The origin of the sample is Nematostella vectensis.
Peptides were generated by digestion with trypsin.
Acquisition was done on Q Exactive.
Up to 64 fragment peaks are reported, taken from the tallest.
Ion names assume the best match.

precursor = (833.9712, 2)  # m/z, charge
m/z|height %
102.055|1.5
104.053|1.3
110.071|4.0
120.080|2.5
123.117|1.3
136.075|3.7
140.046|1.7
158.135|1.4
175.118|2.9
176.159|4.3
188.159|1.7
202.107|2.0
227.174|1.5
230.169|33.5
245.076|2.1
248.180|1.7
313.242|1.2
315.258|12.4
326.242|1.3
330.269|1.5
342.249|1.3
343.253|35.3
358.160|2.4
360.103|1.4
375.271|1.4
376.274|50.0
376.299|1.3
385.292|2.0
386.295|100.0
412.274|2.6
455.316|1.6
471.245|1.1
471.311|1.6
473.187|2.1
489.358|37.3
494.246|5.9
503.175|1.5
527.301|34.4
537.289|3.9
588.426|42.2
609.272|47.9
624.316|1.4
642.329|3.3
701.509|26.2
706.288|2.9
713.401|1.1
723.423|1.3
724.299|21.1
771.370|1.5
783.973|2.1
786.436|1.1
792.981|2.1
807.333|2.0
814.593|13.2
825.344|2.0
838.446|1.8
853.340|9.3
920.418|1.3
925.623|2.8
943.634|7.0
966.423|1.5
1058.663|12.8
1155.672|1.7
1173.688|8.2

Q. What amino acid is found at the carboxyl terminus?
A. Lysine (K)

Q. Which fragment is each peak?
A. 376.27: y1 | 609.27: b3 | 588.43: y3 | 489.36: y2 | 343.25: b1 | 230.17: tag ion | 701.51: y4 | 724.30: b4 | 814.59: y5 | 1058.66: y7 | 315.26: a1 | 853.34: b5 | 1173.69: y8 | 943.63: y6 | 494.25: b2 | 706.29: b4-H2O | 925.62: y6-H2O | 358.16: internal DEL | 473.19: internal DDEL | 245.08: internal DE | 825.34: a5 | 1155.67: y8-H2O | 966.42: b6 | 227.17: internal LI | 102.06: imm. E | 360.10: internal DDE | 326.24: internal LIV | 471.25: internal DELI

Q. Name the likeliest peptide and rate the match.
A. (tmt)-IC(triox)DDELIVIK(tmt) (prob. 90%)

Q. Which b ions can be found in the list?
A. b1, b2, b3, b4, b5 and b6.

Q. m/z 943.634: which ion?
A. The ion y6 gives the peak at m/z 943.634; it corresponds to the last 6 residues (ELIVIK), charge 1+.

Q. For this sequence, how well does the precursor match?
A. Since the calculated m/z is 833.9705, the error works out to +0.8 ppm.

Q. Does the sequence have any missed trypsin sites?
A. No, none.